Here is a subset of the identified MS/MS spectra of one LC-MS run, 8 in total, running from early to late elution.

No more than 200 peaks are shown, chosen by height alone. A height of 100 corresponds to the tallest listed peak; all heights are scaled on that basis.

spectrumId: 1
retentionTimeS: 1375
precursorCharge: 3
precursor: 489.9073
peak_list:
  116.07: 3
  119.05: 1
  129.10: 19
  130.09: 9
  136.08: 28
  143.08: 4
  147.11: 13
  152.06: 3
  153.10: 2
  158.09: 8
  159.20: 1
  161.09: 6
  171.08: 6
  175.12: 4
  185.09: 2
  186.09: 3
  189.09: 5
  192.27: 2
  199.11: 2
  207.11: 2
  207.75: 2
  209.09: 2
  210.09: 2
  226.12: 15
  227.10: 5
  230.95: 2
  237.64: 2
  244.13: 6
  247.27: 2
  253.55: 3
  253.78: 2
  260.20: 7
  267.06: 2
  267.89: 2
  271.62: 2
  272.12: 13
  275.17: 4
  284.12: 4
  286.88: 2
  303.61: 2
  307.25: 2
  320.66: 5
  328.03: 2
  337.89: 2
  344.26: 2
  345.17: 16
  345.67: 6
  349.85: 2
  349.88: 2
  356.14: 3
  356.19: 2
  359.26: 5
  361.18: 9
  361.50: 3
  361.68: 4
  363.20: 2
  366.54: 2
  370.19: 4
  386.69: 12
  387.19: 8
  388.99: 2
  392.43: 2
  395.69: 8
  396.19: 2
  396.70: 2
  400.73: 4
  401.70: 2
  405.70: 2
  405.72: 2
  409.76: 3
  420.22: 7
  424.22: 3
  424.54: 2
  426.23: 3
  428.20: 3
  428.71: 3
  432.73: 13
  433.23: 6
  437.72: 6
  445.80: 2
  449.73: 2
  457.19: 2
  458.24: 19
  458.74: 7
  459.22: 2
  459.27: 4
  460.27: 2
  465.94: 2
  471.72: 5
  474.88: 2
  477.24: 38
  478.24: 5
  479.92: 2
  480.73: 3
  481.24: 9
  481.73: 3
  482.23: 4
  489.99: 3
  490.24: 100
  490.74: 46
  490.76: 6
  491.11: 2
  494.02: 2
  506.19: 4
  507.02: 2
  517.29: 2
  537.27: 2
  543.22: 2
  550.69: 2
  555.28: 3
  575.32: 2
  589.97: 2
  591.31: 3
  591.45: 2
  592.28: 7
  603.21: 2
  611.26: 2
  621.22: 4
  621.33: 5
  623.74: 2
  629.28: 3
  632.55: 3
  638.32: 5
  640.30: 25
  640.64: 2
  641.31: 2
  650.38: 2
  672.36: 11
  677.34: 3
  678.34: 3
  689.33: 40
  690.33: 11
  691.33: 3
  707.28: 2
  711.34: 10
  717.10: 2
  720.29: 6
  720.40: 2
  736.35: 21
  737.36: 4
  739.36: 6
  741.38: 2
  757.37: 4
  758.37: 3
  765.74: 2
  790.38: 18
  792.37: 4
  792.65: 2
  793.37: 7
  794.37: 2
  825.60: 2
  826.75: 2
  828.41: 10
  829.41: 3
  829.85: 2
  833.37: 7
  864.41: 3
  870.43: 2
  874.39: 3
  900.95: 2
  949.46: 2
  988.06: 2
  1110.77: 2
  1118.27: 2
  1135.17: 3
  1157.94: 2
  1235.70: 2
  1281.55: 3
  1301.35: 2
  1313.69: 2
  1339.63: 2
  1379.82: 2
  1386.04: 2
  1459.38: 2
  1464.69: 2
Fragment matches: 175.12 (y_1 +R), 363.20 (y_3 +ST), 420.22 (y_4 +G), 477.24 (y_5 +G), 640.30 (y_6 +Y), 320.66 (y_6++), 711.34 (y_7 +A), 426.23 (b_4), 555.28 (b_5 +E), 757.37 (b_7 +TT), 828.41 (b_8 +A), 158.09 (y_1-NH3), 537.27 (b_5-H2O), 638.32 (b_6-H2O), 739.36 (b_7-H2O), 370.19 (b_7-H2O++), 405.70 (b_8-H2O++), 356.14 (internal-PEE), 457.19 (internal-PEET), 629.28 (internal-PEETTA), 136.08 (Y immonium), 478.24 (y_5 iso1), 641.31 (y_6 iso1), 758.37 (b_7 iso1), 829.41 (b_8 iso1)
Peptide matches: {"KAPEETTAYGGSTR": "99%"}

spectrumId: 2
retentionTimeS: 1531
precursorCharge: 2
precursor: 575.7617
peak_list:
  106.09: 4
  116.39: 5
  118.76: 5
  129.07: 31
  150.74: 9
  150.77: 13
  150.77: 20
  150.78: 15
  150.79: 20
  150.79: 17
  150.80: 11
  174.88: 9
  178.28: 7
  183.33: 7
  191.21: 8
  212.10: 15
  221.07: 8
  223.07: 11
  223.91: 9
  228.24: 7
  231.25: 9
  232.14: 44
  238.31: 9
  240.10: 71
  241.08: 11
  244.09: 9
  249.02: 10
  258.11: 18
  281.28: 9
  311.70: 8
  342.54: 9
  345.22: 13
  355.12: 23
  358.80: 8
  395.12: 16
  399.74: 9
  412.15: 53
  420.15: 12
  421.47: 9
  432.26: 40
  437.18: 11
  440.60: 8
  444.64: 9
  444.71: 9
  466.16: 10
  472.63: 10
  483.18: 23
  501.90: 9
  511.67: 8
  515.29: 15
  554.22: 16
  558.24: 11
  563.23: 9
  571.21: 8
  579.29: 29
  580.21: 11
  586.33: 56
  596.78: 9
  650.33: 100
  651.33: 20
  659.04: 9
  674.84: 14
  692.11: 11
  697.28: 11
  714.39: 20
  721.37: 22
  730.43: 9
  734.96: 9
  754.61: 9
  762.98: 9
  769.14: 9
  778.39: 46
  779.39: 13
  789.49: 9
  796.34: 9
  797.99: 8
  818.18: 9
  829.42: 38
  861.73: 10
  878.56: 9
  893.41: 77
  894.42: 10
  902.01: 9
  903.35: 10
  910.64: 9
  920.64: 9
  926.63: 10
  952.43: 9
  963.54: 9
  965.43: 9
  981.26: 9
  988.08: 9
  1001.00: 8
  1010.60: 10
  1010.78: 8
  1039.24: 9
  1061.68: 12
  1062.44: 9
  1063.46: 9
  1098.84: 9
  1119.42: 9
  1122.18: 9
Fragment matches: 232.14 (y_2 +GR), 345.22 (y_3 +L), 432.26 (y_4 +S), 579.29 (y_5 +M(ox)), 650.33 (y_6 +A), 721.37 (y_7 +A), 778.39 (y_8 +G), 893.41 (y_9 +D), 258.11 (b_2 +EQ), 515.29 (y_5-CH4SO), 586.33 (y_6-CH4SO), 714.39 (y_8-CH4SO), 829.42 (y_9-CH4SO), 240.10 (b_2-H2O), 241.08 (b_2-NH3), 355.12 (b_3-H2O), 412.15 (b_4-H2O), 483.18 (b_5-H2O), 554.22 (b_6-H2O), 244.09 (internal-DGA), 651.33 (y_6 iso1), 779.39 (y_8 iso1), 894.42 (y_9 iso1)
Peptide matches: {"EQDGAAM(ox)SLGR": "99%"}

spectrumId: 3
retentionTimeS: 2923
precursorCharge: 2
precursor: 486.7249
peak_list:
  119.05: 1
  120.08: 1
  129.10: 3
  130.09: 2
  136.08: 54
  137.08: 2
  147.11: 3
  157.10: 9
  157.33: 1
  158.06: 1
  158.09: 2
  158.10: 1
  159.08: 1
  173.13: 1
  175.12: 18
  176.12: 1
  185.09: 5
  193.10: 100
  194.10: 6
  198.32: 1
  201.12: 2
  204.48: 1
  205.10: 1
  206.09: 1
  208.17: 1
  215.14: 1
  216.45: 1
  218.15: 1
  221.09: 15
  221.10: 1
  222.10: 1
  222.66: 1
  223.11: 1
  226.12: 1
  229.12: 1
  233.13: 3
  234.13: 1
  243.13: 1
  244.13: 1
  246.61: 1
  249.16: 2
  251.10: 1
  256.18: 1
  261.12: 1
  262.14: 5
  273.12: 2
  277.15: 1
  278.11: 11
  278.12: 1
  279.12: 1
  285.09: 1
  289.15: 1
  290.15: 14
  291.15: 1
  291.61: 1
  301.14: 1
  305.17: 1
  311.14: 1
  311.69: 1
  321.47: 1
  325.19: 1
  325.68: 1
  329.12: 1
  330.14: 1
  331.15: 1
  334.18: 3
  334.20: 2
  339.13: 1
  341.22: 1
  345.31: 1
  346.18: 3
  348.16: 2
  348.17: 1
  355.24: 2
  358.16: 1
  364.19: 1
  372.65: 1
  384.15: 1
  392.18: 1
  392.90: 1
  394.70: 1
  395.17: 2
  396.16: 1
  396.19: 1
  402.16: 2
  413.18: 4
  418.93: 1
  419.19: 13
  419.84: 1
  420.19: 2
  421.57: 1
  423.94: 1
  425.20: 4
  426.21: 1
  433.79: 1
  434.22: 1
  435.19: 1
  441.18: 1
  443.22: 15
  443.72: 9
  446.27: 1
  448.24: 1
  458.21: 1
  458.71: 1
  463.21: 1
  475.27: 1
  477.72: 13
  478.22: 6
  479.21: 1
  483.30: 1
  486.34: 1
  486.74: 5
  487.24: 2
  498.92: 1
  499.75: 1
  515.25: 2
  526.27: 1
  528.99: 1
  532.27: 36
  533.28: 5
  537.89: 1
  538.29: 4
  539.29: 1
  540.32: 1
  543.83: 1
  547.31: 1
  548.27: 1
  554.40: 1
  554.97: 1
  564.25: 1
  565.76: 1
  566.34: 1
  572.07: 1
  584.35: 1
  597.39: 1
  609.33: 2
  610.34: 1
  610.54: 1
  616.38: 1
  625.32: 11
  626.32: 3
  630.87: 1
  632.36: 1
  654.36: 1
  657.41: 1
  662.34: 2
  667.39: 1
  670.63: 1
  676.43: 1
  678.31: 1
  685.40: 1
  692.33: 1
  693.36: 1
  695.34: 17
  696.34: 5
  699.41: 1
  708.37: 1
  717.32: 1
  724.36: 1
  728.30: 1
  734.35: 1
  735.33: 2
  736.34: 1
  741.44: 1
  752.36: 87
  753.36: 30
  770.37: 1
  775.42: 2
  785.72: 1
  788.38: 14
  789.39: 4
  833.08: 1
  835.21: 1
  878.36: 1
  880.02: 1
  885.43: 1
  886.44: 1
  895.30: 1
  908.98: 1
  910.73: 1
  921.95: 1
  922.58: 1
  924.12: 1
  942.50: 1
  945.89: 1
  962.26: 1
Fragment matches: 175.12 (y_1 +R), 290.15 (y_2 +D), 419.19 (y_3 +E), 532.27 (y_4 +L), 695.34 (y_5 +Y), 348.17 (y_5++), 752.36 (y_6 +G), 458.21 (y_7++ +Y), 221.09 (b_2 +GY), 278.11 (b_3 +G), 441.18 (b_4 +Y), 158.09 (y_1-NH3), 273.12 (y_2-NH3), 402.16 (y_3-NH3), 515.25 (y_4-NH3), 678.31 (y_5-NH3), 734.35 (y_6-H2O), 735.33 (y_6-NH3), 193.10 (a_2), 413.18 (a_4), 477.72 (parent-H2O++), 215.14 (internal-LE-CO), 243.13 (internal-LE), 249.16 (internal-YL-CO), 277.15 (internal-YL), 334.18 (internal-GYL), 358.16 (internal-LED), 136.08 (Y immonium), 137.08 (Y immonium iso1), 176.12 (y_1 iso1), 194.10 (a_2 iso1), 222.10 (b_2 iso1), 279.12 (b_3 iso1), 291.15 (y_2 iso1), 420.19 (y_3 iso1), 458.71 (y_7++ iso1), 478.22 (parent-H2O++ iso1), 533.28 (y_4 iso1), 696.34 (y_5 iso1), 736.34 (y_6-NH3 iso1), 753.36 (y_6 iso1)
Peptide matches: {"GYGYLEDR": "99%"}
Likely co-fragmented peptide: SPYSLYDK/2 at m/z 486.74, with 147.11 (y_1), 185.09 (b_2), 262.14 (y_2), 348.16 (b_3), 425.20 (y_3), 435.19 (b_4), 538.29 (y_4), 548.27 (b_5), 625.32 (y_5), 788.38 (y_6), 885.43 (y_7)

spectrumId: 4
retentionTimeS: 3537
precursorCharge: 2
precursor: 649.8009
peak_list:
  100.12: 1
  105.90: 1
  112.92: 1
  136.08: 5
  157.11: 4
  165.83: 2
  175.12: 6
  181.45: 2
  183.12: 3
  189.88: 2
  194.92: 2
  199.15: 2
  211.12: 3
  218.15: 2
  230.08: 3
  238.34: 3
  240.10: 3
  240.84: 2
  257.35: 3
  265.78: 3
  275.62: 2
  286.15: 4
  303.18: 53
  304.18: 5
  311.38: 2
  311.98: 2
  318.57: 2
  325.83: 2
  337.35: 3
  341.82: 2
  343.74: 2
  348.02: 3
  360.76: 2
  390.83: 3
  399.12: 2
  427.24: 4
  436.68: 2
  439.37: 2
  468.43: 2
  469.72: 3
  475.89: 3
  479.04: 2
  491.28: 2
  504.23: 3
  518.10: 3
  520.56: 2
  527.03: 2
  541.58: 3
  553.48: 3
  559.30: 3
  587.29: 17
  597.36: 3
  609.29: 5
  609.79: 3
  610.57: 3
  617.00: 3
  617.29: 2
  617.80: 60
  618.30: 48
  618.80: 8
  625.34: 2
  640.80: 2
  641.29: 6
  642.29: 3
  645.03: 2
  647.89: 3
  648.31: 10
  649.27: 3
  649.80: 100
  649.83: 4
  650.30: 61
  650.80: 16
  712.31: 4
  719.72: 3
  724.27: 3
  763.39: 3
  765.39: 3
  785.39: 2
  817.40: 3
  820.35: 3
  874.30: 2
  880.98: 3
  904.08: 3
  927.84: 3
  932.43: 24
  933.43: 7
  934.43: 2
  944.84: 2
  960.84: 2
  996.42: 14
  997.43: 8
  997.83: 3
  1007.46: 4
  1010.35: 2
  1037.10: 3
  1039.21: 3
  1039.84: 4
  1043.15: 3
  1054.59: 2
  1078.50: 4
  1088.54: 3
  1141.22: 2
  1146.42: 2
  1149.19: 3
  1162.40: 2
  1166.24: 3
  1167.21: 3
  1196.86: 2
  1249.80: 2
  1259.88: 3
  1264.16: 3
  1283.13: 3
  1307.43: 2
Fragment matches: 175.12 (y_1 +R), 303.18 (y_2 +Q), 712.31 (y_5 +M(ox)FD), 587.29 (b_5), 996.42 (b_8 +M(ox)FD), 157.11 (y_1-H2O), 286.15 (y_2-NH3), 648.31 (y_5-CH4SO), 1007.46 (y_8-CH4SO), 1078.50 (y_9-CH4SO), 211.12 (b_2-NH3), 817.40 (b_7-CH4SO), 932.43 (b_8-CH4SO), 559.30 (a_5), 617.80 (parent-CH4SO++), 640.80 (parent-H2O++), 641.29 (parent-NH3++), 649.80 (parent++), 304.18 (y_2 iso1), 618.30 (parent-CH4SO++ iso1), 618.80 (parent-CH4SO++ iso2), 650.30 (parent++ iso1), 650.80 (parent++ iso2), 933.43 (b_8-CH4SO iso1), 934.43 (b_8-CH4SO iso2), 997.43 (b_8 iso1)
Peptide matches: {"RAPFDM(ox)FDQR": "90%"}

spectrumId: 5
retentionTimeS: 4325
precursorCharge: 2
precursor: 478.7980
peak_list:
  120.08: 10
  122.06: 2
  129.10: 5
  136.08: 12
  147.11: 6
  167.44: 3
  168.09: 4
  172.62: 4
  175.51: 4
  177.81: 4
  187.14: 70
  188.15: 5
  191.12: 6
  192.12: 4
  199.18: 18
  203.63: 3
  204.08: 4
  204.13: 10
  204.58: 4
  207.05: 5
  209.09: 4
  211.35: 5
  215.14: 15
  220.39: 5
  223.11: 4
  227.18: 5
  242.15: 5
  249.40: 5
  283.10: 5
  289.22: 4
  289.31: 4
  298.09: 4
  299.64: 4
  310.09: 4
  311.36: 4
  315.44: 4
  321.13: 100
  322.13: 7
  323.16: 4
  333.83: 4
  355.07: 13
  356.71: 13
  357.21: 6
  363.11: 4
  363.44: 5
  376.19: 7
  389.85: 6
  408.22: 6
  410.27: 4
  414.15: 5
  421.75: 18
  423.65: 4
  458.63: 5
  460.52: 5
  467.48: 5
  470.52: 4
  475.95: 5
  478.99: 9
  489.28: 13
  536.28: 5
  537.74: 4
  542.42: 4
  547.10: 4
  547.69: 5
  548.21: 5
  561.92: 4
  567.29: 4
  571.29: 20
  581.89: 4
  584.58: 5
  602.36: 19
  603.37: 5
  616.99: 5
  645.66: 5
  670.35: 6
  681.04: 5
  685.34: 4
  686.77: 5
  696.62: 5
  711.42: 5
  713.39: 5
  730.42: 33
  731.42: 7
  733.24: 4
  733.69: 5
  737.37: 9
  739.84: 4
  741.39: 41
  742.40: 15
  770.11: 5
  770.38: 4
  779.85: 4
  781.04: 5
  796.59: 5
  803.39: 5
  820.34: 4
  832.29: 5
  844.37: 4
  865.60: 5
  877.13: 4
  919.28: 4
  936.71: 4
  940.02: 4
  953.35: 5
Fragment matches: 376.19 (y_3 +NSR), 489.28 (y_4 +I), 602.36 (y_5 +L), 730.42 (y_6 +Q), 227.18 (b_2 +LL), 713.39 (y_6-NH3), 356.71 (y_6-H2O++), 199.18 (a_2), 357.21 (y_6-H2O++ iso1), 603.37 (y_5 iso1), 731.42 (y_6 iso1)
Peptide matches: {"LLQLINSR": "90%"}

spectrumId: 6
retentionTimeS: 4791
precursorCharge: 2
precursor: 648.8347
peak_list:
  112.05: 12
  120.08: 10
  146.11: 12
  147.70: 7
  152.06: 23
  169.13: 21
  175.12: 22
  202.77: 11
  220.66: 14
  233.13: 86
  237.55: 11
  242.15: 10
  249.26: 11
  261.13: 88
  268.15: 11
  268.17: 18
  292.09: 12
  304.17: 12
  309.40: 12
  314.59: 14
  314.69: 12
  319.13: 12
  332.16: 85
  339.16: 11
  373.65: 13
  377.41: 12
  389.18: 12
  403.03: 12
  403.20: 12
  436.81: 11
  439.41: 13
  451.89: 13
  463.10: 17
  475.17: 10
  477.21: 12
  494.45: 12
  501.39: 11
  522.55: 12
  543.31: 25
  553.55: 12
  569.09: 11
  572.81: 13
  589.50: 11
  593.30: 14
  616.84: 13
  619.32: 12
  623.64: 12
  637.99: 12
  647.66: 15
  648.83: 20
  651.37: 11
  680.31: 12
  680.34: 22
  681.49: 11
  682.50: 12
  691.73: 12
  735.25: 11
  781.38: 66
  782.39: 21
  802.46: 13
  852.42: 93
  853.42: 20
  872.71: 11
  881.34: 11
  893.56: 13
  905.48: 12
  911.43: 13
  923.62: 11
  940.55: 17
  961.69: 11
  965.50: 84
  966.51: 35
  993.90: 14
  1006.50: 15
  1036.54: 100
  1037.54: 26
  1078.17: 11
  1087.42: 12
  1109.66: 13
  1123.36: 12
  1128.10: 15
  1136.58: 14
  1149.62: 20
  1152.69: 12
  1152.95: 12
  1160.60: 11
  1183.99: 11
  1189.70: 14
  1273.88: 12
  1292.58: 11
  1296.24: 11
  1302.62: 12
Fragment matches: 175.12 (y_1 +R), 593.30 (y_5), 680.34 (y_6 +S), 781.38 (y_7 +T), 852.42 (y_8 +A), 965.50 (y_9 +L), 1036.54 (y_10 +A), 1149.62 (y_11 +L), 261.13 (b_2 +M(ox)L), 332.16 (b_3 +A), 268.17 (b_3-CH4SO), 233.13 (a_2), 304.17 (a_3), 616.84 (parent-CH4SO++), 648.83 (parent++), 120.08 (F immonium), 782.39 (y_7 iso1), 853.42 (y_8 iso1), 966.51 (y_9 iso1), 1037.54 (y_10 iso1)
Peptide matches: {"M(ox)LALATSAEAFR": "99%"}

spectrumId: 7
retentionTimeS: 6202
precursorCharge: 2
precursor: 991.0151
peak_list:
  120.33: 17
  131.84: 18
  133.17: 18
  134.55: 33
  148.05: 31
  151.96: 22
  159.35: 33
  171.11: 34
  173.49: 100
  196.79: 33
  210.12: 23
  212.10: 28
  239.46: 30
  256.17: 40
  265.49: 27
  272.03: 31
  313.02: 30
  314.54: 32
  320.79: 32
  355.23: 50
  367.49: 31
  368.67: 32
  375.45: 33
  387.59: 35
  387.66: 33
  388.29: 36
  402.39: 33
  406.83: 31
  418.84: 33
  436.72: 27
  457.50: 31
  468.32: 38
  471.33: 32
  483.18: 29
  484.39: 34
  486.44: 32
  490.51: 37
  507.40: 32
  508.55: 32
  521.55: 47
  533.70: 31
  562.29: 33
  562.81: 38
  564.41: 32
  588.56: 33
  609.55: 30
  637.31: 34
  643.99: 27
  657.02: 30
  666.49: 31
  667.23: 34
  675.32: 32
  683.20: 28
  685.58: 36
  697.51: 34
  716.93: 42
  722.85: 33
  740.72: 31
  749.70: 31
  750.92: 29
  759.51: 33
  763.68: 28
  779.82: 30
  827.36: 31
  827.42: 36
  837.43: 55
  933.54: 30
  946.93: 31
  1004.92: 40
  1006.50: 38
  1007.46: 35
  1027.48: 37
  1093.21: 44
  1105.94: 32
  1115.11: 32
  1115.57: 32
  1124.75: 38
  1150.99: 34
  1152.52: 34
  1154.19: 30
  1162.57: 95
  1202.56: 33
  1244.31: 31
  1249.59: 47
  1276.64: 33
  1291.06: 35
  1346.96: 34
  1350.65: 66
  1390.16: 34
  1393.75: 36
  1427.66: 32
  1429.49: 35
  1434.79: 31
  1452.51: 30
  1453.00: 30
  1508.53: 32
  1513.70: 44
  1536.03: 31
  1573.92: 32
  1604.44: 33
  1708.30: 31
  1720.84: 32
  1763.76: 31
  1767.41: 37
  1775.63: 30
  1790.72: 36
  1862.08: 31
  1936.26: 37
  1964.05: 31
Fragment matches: 837.43 (y_7), 1162.57 (y_10 +PNN), 1249.59 (y_11 +S), 1350.65 (y_12 +T), 1513.70 (y_13 +Y), 171.11 (b_2 +VA), 355.23 (b_4 +AL), 468.32 (b_5 +L), 1393.75 (b_14-H2O)
Peptide matches: {"VAALLYTSPNNPLGTMYR": "90%"}

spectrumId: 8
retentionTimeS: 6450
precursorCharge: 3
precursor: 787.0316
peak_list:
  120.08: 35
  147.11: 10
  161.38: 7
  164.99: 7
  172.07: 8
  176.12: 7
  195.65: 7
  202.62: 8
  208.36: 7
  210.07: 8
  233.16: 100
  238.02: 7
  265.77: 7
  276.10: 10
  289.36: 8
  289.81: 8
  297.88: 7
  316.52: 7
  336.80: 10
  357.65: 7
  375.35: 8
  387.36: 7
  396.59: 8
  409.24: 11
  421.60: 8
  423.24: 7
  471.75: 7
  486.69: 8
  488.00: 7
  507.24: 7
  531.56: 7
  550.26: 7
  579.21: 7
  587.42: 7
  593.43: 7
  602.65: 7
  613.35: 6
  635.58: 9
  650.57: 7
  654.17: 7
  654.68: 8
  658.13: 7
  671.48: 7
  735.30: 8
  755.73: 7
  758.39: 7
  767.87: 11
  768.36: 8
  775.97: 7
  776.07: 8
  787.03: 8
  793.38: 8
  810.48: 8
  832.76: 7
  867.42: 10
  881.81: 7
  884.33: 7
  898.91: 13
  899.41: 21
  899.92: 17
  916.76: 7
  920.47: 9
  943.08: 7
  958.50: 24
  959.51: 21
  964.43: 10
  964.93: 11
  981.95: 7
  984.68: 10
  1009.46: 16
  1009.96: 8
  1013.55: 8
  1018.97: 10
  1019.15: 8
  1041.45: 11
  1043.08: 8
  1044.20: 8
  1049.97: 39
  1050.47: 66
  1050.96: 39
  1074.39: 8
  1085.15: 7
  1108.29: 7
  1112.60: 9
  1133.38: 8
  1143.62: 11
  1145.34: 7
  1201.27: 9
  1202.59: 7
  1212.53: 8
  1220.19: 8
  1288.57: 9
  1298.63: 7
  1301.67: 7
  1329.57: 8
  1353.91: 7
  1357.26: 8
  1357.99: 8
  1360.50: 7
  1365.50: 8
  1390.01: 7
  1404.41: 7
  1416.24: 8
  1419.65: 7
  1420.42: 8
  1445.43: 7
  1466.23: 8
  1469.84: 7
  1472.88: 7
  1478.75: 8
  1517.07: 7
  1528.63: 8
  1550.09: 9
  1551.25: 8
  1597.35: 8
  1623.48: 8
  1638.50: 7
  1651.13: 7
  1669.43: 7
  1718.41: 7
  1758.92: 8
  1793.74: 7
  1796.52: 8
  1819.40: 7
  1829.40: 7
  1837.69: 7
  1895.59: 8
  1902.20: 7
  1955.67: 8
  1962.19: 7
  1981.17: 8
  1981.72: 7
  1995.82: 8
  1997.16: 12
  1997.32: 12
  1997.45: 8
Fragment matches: 147.11 (y_1 +K), 409.24 (y_3 +YV), 958.50 (y_8), 1143.62 (y_10 +GK), 767.87 (y_13++ +DEM(ox)), 898.91 (y_15++ +FD), 964.43 (y_16++ +M), 1049.97 (y_18++ +GN), 1041.45 (y_18-NH3++), 233.16 (a_2), 787.03 (parent+++), 550.26 (internal-PGTFF), 120.08 (F immonium), 768.36 (y_13++ iso1), 899.41 (y_15++ iso1), 899.92 (y_15++ iso2), 959.51 (y_8 iso1), 964.93 (y_16++ iso1), 1050.47 (y_18++ iso1), 1050.96 (y_18++ iso2)
Peptide matches: {"FIGNMFDDEM(ox)GKPGTFFYVK": "90%"}

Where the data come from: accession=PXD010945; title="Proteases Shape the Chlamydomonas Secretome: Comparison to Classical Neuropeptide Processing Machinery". Sample source (organism): Chlamydomonas reinhardtii. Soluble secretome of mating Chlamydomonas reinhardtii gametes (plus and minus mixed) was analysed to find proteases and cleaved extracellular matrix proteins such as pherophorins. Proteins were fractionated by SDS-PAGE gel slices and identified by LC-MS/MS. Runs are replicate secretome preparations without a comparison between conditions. Protein cleavage by trypsin. Spectra from Orbitrap Fusion.